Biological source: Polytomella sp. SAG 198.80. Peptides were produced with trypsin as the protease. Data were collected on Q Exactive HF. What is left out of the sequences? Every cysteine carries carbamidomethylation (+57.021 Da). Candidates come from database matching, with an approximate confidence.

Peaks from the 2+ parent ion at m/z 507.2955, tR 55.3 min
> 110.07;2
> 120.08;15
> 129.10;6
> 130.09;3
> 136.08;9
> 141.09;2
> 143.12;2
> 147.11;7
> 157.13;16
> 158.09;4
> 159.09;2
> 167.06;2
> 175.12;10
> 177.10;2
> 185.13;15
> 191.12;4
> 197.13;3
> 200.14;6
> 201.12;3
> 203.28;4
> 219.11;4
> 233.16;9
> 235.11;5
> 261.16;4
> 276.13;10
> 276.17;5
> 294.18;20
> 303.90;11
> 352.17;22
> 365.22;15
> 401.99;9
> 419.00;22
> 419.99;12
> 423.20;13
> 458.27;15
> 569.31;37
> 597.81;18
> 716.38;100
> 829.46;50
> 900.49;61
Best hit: IAIFGFAFK 99%
Elemental formula: C53H76N10O10 | Calculated monoisotopic mass: 1012.5746 Da | Mass error: +1.8 ppm | Intensity explained: 63% | Bonds covered: 6 of 8
Explained peaks: 120.08: immonium F; 129.10: y1-18; 130.09: y1-17; 147.11: y1; 157.13: a2; 185.13: b2; 191.12: int(FA-28); 219.11: int(FA); 233.16: int(IF-28); 261.16: int(IF); 276.13: int(GFA); 294.18: y2; 352.17: int(FGF); 365.22: y3; 423.20: int(FGFA); 569.31: y5; 716.38: y6; 829.46: y7